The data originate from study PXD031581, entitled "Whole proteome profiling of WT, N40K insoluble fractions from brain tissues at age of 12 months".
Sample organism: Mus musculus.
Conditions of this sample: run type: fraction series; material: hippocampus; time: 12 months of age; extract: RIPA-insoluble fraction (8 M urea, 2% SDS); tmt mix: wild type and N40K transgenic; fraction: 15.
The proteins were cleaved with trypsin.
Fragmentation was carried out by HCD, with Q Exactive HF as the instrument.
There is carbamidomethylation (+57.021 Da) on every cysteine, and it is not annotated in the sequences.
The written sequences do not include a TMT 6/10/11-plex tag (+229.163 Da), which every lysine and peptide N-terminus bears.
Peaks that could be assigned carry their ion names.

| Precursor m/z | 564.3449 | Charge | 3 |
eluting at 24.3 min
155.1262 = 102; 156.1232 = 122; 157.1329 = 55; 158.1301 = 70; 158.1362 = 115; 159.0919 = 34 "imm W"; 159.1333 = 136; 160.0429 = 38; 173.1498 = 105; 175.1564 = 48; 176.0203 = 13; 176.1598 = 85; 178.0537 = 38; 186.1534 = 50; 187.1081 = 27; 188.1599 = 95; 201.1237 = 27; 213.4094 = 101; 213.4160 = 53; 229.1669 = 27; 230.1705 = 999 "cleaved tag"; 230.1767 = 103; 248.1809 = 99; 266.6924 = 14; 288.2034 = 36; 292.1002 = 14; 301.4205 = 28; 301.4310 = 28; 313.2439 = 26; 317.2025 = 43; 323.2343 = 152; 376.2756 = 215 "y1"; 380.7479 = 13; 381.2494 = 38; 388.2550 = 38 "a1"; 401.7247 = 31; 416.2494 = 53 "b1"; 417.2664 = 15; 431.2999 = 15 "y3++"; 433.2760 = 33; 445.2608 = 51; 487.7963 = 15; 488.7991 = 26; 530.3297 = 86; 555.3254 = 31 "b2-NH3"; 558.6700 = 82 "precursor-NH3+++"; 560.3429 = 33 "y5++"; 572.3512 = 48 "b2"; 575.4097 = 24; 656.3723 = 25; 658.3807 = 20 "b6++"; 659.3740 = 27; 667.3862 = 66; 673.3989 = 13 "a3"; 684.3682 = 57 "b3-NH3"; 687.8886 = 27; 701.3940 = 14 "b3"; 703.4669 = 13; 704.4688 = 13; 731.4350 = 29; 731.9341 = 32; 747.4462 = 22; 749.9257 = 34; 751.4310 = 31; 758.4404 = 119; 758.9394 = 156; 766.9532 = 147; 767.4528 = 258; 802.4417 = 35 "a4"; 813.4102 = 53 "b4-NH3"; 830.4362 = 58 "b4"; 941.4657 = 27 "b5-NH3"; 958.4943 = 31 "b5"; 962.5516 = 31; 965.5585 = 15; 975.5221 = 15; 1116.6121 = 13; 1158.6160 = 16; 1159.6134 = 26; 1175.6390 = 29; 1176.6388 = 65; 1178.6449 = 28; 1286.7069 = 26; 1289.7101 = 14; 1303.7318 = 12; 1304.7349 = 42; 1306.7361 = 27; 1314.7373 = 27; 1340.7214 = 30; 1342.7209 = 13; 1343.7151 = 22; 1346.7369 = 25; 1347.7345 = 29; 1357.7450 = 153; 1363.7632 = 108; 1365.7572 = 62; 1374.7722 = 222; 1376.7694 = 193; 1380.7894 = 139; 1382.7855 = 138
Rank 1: WREEQKK, probability 90%
Modifications: only the fixed ones
Molecular formula: C68[13C]12H130N17[15N]3O19
Mass error: -0.4 ppm
Order not shown by the fragments: none